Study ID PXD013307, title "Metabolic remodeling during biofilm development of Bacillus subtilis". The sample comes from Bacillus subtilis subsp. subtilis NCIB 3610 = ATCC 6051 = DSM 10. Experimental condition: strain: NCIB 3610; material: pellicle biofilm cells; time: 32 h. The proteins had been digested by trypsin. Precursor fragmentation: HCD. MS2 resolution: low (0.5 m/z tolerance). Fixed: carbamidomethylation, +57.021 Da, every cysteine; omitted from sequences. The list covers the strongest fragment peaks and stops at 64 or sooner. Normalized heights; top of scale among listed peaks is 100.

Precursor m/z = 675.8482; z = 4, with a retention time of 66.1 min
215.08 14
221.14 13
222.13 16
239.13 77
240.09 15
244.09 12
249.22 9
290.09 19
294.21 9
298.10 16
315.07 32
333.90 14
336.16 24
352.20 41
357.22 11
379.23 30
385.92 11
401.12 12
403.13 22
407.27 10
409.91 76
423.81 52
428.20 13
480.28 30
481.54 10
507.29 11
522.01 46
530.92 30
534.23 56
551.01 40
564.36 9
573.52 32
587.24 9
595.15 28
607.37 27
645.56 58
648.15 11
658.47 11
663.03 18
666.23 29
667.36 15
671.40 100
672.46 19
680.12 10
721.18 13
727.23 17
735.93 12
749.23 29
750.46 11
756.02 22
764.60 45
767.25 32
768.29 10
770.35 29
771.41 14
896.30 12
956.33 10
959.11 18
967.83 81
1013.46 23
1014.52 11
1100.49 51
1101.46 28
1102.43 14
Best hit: none found